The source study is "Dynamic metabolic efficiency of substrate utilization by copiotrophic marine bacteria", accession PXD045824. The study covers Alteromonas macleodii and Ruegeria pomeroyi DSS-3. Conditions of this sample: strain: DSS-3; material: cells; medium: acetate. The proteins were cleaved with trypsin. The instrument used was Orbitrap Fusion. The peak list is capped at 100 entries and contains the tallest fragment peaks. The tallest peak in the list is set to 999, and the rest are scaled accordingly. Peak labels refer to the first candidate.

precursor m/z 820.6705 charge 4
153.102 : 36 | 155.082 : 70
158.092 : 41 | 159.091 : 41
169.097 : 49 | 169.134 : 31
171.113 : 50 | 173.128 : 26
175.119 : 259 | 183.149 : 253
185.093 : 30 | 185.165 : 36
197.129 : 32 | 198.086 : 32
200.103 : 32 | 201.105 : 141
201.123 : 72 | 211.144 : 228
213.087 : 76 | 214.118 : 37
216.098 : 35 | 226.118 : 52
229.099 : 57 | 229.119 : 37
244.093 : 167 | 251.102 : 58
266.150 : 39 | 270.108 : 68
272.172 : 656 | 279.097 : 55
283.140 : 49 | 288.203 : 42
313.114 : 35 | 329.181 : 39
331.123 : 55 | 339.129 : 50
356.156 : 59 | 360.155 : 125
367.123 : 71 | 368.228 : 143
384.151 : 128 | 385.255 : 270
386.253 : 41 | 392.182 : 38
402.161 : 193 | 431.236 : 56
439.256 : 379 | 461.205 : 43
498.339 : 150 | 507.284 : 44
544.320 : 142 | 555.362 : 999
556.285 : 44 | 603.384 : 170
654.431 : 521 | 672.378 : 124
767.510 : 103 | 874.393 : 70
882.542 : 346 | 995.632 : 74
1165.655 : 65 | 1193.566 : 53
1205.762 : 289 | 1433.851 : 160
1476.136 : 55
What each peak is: y1 +R = 175.119, y2 +L = 288.203, y3 +P = 385.255, y4 +L = 498.339, y5 +G = 555.362, y6 +V = 654.431, y7 +L = 767.510, y8 +D = 882.542, y9 +I = 995.632, y11 +PL = 1205.762, y11^2 = 603.384, y13 +PM = 1433.851, b3 +GAD = 244.093, b4 +S = 331.123, b5 +A = 402.161, b9 = 874.393, y1-17 = 158.092, y3-17 = 368.228, b4-18 = 313.114, b5-18 = 384.151, a3 = 216.098, int(AP) = 169.097, int(GL) = 171.113, int(TV-28) = 173.128, int(PL-28) = 183.149, int(PD-28) = 185.093, int(GAA) = 200.103, int(PM-28) = 201.105, int(TV) = 201.123, int(PL) = 211.144, int(PD) = 213.087, int(PM) = 229.099, int(ID) = 229.119, int(PDF) = 360.155, int(PLID) = 439.256
Candidate peptides:
- GADSAPDFITVDGGEGGTGAAPMPLIDLVGLPLR (0.90)
Explained intensity: 72%
Protein: Glutamate synthase family protein (SPO3272, Q5LND9)
Position in protein: 328-361
Protein's organism: Ruegeria pomeroyi
Observed mass: 3278.653 Da
Stretches of unproven order: G1-D3, P6-I9, T10-A21, P22-M23, P24-L25